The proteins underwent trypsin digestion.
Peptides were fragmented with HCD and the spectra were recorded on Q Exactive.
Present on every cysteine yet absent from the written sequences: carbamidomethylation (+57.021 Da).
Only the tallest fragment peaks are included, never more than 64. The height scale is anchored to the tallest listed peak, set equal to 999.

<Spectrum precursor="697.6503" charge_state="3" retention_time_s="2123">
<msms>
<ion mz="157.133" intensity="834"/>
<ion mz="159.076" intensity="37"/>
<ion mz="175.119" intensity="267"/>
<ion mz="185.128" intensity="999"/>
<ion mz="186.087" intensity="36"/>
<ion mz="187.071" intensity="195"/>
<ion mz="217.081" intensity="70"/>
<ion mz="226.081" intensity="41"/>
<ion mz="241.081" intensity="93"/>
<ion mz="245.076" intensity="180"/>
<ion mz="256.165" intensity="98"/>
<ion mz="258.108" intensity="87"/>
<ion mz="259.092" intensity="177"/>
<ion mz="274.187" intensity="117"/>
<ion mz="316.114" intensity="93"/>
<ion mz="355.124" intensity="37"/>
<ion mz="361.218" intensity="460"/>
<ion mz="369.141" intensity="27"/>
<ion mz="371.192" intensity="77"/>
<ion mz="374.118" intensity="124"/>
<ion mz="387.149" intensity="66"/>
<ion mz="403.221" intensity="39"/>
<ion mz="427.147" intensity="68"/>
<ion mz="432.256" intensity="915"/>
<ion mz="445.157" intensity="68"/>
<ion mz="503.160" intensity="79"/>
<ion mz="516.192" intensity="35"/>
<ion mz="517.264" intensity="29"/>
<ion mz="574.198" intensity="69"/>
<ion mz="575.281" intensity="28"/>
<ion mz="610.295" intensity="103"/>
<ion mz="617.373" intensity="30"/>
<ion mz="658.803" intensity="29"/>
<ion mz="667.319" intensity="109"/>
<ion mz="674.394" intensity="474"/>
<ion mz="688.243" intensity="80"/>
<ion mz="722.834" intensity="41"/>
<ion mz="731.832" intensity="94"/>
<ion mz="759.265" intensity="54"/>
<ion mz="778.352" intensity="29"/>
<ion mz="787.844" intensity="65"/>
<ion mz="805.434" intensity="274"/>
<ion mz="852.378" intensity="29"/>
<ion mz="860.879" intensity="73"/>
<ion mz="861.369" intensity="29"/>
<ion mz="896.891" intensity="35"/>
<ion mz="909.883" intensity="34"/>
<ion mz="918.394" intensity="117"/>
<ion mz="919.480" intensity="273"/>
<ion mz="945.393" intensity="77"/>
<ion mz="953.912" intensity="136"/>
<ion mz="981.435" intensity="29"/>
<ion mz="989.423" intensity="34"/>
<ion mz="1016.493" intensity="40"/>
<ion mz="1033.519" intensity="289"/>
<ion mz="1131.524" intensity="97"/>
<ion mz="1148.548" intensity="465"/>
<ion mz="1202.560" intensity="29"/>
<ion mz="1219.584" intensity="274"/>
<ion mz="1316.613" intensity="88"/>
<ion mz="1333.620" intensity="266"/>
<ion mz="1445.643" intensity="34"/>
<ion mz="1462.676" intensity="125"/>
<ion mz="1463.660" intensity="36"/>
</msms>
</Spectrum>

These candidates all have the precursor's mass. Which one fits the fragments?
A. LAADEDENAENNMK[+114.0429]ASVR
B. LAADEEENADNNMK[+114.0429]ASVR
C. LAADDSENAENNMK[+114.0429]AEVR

B, i.e. LAADEEENADNNMK[+114.0429]ASVR. The matched b and y ions number 17 for A, 24 for B and 9 for C.

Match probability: 99%
Interpreted peaks: 175.119 y1+; 274.187 y2+; 361.218 y3+; 432.256 y4+; 674.394 y5+; 805.434 y6+; 403.221 y6++; 919.480 y7+; 1033.519 y8+; 517.264 y8++; 1148.548 y9+; 1219.584 y10+; 610.295 y10++; 1333.620 y11+; 667.319 y11++; 1462.676 y12+; 731.832 y12++; 860.879 y14++; 918.394 y15++; 953.912 y16++; 989.423 y17++; 185.128 b2+; 256.165 b3+; 371.192 b4+; 1016.493 y8-NH3+; 1131.524 y9-NH3+; 1202.560 y10-NH3+; 658.803 y11-NH3++; 1445.643 y12-NH3+; 722.834 y12-H2O++; 787.844 y13-NH3++; 909.883 y15-NH3++; 945.393 y16-NH3++; 157.133 a2+; 159.076 int. AS; 186.087 int. NA; 187.071 int. AD; 217.081 int. DE-CO; 241.081 int. EE-H2O; 245.076 int. DE; 258.108 int. AAD; 259.092 int. EE; 316.114 int. ADE; 374.118 int. DEE; 387.149 int. AADE; 445.157 int. ADEE; 503.160 int. DEEE